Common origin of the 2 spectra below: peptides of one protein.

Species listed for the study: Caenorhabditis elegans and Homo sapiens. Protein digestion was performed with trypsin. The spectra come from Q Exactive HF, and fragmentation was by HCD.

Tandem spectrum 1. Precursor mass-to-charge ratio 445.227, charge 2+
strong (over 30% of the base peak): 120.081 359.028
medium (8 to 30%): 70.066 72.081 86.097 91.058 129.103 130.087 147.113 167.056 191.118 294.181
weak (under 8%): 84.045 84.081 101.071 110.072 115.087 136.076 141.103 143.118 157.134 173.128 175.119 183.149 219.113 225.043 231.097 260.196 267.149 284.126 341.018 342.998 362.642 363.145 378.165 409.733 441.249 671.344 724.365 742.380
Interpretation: FATEFFK
Match probability: 99%
Identified fragments:
84.045,immonium E-H2O
84.081,immonium K-NH3
120.081,immonium F
129.103,y(1)-H2O+
130.087,y(1)-NH3+
147.113,y(1)+
191.118,a(2)+
219.113,b(2)+
231.097,int. TE
294.181,y(2)+
378.165,int. TEF
441.249,y(3)+
671.344,y(5)+
724.365,y(6)-H2O+
742.380,y(6)+

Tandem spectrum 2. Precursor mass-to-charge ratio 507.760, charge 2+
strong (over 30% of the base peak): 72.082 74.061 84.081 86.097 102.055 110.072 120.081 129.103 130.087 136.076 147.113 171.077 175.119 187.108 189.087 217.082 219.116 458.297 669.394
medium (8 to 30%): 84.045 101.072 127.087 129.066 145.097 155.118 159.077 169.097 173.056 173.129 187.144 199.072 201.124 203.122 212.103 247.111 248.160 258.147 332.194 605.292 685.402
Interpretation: TDEPNPLTK
Match probability: 99%
Identified fragments:
74.061,a(1)+
84.045,immonium E-H2O
84.081,immonium K-NH3
86.097,immonium L/I
102.055,immonium E
129.103,y(1)-H2O+
130.087,y(1)-NH3+
147.113,y(1)+
189.087,a(2)+
199.072,b(2)-H2O+
217.082,b(2)+
248.160,y(2)+
458.297,y(4)+
669.394,y(6)+

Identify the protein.
Poly [ADP-ribose] polymerase tankyrase (tank-1, Q9TXQ1, Caenorhabditis elegans).